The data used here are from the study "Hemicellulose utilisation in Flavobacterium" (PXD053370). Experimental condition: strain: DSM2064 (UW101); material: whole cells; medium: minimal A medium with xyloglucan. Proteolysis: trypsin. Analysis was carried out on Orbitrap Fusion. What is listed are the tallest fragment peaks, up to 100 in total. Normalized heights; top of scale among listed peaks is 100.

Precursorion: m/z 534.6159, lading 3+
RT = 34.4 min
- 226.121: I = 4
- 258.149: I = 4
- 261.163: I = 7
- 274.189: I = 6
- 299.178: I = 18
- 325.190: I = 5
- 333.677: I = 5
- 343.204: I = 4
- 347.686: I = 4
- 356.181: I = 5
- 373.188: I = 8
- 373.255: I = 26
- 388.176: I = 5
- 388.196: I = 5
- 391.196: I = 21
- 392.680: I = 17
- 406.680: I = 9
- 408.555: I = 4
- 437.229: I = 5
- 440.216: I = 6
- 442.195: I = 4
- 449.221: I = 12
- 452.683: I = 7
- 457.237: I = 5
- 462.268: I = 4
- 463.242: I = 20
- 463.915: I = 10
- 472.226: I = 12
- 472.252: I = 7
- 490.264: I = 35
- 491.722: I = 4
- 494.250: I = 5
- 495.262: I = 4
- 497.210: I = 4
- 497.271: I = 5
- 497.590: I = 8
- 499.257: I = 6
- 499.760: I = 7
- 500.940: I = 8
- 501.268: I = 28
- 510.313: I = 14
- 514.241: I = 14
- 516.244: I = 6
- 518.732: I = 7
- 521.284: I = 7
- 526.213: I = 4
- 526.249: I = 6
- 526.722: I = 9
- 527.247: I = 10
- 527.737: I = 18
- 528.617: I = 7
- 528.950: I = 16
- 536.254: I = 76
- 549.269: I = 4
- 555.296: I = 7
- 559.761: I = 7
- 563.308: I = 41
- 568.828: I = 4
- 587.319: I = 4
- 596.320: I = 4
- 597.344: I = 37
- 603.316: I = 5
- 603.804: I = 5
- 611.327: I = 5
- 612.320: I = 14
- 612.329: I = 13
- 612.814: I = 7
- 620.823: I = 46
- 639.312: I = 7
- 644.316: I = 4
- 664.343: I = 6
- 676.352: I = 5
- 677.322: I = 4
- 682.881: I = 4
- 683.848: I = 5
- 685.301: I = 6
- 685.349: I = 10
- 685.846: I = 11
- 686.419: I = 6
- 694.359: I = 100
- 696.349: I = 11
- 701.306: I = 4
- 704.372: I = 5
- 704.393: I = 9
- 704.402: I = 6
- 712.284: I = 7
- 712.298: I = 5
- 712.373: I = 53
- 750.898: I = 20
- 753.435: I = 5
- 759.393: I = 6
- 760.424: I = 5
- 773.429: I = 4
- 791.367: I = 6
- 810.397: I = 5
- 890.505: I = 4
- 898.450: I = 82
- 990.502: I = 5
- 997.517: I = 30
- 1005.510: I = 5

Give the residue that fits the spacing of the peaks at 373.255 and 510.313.
Between the peaks lies a gap of 137.058, matching histidine (H), for which the residue mass is 137.059.

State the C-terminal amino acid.
Arginine, i.e. R.

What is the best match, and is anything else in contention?
TLFDKVWDSHVVR 99%

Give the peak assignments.
694.359 is y11++, 898.450 is y7, 712.373 is y6, 620.823 is y10++, 563.308 is y9++, 597.344 is y5, 490.264 is y8-H2O++, 997.517 is y8, 373.255 is y3, 391.196 is int FDK, 463.242 is y11+++, 750.898 is y12++, 299.178 is y5++, 510.313 is y4, 685.846 is y11-NH3++, 685.349 is y11-H2O++, 499.760 is y8++ 13C, 528.617 is precursor-H2O+++, 274.189 is y2, 499.257 is y8++, 704.402 is b6, 1005.510 is b8, 494.250 is b8-H2O++, 437.229 is b7-NH3++, 587.319 is b5-H2O, 347.686 is y6-H2O++